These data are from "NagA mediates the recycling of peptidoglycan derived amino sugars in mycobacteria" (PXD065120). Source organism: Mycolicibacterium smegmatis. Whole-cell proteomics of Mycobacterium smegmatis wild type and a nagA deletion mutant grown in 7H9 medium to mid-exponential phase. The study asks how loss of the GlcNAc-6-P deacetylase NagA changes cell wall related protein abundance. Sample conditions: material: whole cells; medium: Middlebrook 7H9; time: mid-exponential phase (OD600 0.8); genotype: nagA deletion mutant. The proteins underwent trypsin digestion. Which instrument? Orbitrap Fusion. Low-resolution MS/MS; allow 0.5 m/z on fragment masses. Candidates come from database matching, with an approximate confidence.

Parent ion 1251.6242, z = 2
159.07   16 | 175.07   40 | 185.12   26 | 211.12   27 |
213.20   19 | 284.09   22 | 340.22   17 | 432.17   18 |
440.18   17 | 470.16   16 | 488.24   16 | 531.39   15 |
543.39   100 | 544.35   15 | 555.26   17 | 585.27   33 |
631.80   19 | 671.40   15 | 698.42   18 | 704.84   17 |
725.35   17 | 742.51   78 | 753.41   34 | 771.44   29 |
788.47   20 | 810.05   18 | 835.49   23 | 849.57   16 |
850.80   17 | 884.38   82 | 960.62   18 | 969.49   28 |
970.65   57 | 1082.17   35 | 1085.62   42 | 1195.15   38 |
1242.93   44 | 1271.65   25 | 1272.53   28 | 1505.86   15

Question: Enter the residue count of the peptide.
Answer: The peptide has 22 residues.

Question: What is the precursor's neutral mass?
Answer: 2501.234 Da, from (m/z − 1.00728) × 2.

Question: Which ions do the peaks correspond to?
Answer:
543.39 y5
884.38 b8
742.51 y7
970.65 y9
1242.93 precursor-H2O++
1085.62 y10
175.07 y1
1195.15 y21++
1082.17 y19++
753.41 y13++
969.49 a9
211.12 b2
1271.65 y11
960.62 y17++
810.05 y14++
698.42 b6
704.84 y12++
340.22 b3
555.26 a5
159.07 immonium W
1505.86 y13
544.35 y5 13C
671.40 y6

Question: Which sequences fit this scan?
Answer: LPEGWDADLPHWDLDAKPVATR
Match confidence: 99%
Alternatives: none close